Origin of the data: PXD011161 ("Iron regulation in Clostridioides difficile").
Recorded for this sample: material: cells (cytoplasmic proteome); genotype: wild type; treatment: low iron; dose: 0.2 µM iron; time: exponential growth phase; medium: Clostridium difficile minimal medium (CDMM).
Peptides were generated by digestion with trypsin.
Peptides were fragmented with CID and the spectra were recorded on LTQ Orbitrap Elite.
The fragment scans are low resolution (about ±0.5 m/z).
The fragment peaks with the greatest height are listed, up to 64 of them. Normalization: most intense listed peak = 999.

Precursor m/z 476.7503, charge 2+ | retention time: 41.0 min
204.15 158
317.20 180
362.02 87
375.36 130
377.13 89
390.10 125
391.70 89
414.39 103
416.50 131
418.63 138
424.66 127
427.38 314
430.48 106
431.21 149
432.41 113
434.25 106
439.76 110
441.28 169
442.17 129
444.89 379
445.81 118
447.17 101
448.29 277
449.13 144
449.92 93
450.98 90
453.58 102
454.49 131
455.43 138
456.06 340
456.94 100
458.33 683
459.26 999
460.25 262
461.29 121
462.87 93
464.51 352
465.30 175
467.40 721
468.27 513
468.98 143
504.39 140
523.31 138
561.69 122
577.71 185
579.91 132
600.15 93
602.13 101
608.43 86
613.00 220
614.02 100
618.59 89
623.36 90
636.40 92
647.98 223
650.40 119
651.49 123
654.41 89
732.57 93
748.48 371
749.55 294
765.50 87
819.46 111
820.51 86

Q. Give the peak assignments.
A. y2 +GK 204.15, y3 +I 317.20, y4 +F 464.51, y7 +GNL 748.48, b6 636.40, precursor-H2O++ 467.40

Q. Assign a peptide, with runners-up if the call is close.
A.
1. GM[Oxidation]GNLFIGK (98%)

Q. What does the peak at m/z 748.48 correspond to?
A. m/z 748.48 = y7; the last 7 residues (GNLFIGK), charge 1+.

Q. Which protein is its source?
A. Adenosylcobinamide-GDP ribazoletransferase (cobS, Q180T5), residues 161 to 169.

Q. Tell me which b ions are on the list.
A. b6.

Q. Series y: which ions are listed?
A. y2, y3, y4 and y7.